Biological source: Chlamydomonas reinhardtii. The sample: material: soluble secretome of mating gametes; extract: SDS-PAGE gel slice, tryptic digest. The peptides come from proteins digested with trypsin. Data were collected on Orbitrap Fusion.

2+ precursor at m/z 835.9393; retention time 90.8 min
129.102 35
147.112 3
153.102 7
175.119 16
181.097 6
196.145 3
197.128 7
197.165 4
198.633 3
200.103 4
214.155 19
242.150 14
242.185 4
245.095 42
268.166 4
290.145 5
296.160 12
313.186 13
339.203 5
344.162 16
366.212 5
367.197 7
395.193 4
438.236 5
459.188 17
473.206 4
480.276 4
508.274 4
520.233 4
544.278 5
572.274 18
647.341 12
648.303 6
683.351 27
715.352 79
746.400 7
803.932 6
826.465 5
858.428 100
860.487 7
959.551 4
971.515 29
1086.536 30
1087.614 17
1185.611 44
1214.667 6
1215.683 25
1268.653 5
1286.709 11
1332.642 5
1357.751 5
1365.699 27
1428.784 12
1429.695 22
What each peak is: 175.119: y1, 290.145: y2, 520.233: y4, 858.428: y8, 971.515: y9, 1086.536: y10, 1185.611: y11, 1332.642: y12, 1429.695: y13, 715.352: y13^2+, 242.185: b2, 1365.699: y13-64, 683.351: y13-64^2+, 242.150: int. LGA, 245.095: int. PM(+15.99), 268.166: int. PLG, 339.203: int. PLGA, 344.162: int. PM(+15.99)V, 459.188: int. PM(+15.99)VD, 572.274: int. PM(+15.99)VDL
Rank 1: KIPM(+15.99)VDLPLGATEDR
Conf.: near certain
Modifications: oxidation on M4 | Molecular formula: C72H123N19O24S | Theoretical neutral mass: 1669.8709 Da | Precursor error: -4.1 ppm | Bonds covered: 9 of 14 | Measured neutral mass: 1669.864 Da | Order not shown by the fragments: K1-I2, P8-A11, T12-E13